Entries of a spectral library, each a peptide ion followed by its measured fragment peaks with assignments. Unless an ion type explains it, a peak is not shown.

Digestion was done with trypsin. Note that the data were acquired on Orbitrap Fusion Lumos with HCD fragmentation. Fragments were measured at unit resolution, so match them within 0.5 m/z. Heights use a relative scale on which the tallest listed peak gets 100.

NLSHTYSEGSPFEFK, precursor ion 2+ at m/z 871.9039
• (228.09, 40.37) (b2)
• (294.23, 61.59) (y2)
• (423.24, 43.80) (y3)
• (434.14, 42.93) (b4-H2O)
• (514.27, 49.24) (y9 2+)
• (553.32, 90.53) (b5)
• (667.42, 100.00) (y5)
• (811.43, 66.59) (y7)
• (862.76, 39.99) (p-H2O 2+)
• (1027.46, 52.48) (y9)
• (1058.48, 53.18) (b10-H2O)
• (1076.47, 46.74) (b10)
• (1190.57, 61.04) (y10)
• (1191.63, 43.88) (y10 M+1)
• (1291.57, 74.70) (y11)
• (1428.68, 46.38) (y12)
Probability: 99%

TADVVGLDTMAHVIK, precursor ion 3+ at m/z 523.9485
• (173.10, 21.89) (b2)
• (288.20, 24.01) (b3)
• (328.84, 66.03) (b7 2+)
• (359.25, 12.72) (y3)
• (436.95, 12.32) (b9 2+)
• (496.52, 17.21) (y4)
• (543.08, 14.49) (y10 2+)
• (592.44, 26.43) (y11 2+)
• (656.42, 100.00) (b7)
• (657.44, 46.13) (b7 M+1)
• (914.49, 16.37) (y8)
• (1084.61, 20.82) (y10)
Probability: 98%